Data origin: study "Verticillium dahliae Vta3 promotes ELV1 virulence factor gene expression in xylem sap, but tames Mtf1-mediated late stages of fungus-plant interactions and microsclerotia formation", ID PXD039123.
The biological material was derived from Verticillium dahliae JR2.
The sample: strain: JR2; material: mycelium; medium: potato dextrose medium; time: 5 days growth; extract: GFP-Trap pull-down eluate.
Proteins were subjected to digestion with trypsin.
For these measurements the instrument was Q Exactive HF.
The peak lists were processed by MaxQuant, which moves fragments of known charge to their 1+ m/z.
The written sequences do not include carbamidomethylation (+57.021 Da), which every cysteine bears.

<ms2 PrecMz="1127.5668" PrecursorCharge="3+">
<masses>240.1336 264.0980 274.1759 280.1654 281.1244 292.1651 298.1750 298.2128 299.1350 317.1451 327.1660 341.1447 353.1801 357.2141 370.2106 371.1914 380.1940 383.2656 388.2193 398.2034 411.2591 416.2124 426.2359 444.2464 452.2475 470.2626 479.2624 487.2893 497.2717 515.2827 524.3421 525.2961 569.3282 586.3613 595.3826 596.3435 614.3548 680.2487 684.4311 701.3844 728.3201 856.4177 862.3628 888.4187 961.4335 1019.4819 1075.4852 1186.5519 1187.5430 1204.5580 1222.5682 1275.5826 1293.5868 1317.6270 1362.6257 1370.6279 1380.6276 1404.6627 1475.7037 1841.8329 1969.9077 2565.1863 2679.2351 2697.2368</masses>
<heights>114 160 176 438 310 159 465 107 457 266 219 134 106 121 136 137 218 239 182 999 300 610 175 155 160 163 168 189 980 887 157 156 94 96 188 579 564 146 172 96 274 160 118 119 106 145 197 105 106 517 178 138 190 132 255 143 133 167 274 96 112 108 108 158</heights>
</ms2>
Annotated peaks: 274.1759 y3 +LAA | 684.4311 y7 | 317.1451 b4 | 416.2124 b5 +V | 515.2827 b6 +V | 614.3548 b7 +V | 701.3844 b8 +S | 1075.4852 b12 | 1222.5682 b13 +F | 1293.5868 b14 +A | 1380.6276 b15 +S | 1841.8329 b19 | 2697.2368 b27 | 299.1350 b4-H2O | 398.2034 b5-H2O | 497.2717 b6-H2O | 596.3435 b7-H2O | 1204.5580 b13-H2O | 1275.5826 b14-H2O | 1362.6257 b15-H2O | 1475.7037 b16-H2O | 2565.1863 b26-H2O | 2679.2351 b27-H2O | 388.2193 a5 | 487.2893 a6 | 280.1654 int. PSL-H2O | 292.1651 int. YK | 298.1750 int. PSL | 298.2128 int. VVV | 341.1447 int. PQD | 357.2141 int. GTVV | 411.2591 int. PSLI | 524.3421 int. PSLIL | 595.3826 int. PSLILA
Sequences that fit:
#1 ASGTVVVSDSGDFASIGQYKPQDATTNPSLILAA [0.90]
Mass error: +0.1 ppm; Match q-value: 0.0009; Protein's organism: Verticillium dahliae; Precursor neutral mass: 3379.679 Da; Specificity: one end was not made by the enzyme